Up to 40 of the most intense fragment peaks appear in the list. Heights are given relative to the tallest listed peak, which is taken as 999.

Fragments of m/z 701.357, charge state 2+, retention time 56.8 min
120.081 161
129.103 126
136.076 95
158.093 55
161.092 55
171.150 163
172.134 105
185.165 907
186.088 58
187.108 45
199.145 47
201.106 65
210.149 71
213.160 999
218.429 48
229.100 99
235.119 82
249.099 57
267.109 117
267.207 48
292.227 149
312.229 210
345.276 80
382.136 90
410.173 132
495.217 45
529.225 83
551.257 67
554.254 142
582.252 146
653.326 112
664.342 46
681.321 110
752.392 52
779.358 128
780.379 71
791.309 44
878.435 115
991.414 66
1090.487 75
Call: VLVVSIDEHPMY, probability 0.80
Neutral mass: 1400.699 Da
Peak identities:
120.081 161 none
129.103 126 none
136.076 95 Imm-Y
158.093 55 none
161.092 55 none
171.150 163 VV-CO internal
172.134 105 none
185.165 907 a2
186.088 58 none
187.108 45 VS internal
199.145 47 VV internal
201.106 65 PM-CO internal
210.149 71 none
213.160 999 b2
218.429 48 none
229.100 99 PM internal
235.119 82 HP internal
249.099 57 EH-H2O internal
267.109 117 EH internal
267.207 48 none
292.227 149 none
312.229 210 b3
345.276 80 none
382.136 90 DEH internal
410.173 132 y3
495.217 45 IDEH internal
529.225 83 y4-H2O
551.257 67 none
554.254 142 none
582.252 146 none
653.326 112 none
664.342 46 none
681.321 110 none
752.392 52 none
779.358 128 none
780.379 71 none
791.309 44 y6
878.435 115 none
991.414 66 y8
1090.487 75 y9

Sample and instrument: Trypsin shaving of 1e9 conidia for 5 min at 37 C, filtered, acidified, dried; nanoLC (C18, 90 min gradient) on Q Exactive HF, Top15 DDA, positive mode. Sample details: material: conidial surface peptides (trypsin shaving); medium: potato dextrose agar. Protease: trypsin. The mass spectrometer used for acquisition was Q Exactive HF.